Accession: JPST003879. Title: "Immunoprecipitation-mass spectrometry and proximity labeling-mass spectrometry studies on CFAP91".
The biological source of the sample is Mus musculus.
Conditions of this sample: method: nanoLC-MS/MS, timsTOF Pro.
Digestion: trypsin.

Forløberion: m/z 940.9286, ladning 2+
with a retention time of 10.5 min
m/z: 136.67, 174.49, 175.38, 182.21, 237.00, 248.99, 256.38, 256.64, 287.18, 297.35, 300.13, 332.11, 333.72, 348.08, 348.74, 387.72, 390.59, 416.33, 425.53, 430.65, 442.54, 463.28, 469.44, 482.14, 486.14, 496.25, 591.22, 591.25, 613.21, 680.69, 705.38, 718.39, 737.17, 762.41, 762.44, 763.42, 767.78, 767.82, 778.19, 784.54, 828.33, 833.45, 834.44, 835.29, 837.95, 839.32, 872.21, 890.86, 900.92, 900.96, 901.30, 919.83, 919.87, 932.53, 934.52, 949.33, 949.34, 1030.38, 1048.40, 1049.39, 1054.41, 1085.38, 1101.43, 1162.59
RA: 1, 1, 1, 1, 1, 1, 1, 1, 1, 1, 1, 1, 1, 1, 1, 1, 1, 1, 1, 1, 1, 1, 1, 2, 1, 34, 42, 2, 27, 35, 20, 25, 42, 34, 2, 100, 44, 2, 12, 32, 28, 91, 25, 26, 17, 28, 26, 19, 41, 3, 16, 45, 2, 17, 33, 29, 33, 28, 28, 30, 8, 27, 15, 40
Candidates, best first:
#1 (+57.02)-STDTEEDNVAGPLFSNK: weak, 40%
Neutral mass: 1879.843 Da
Matched peaks:
705.38 → y6
762.41 → y7
833.45 → y8
932.53 → y9
591.22 → b5
835.29 → b7
949.34 → b8
1048.40 → b9
1030.38 → b9-H2O
1101.43 → b10-H2O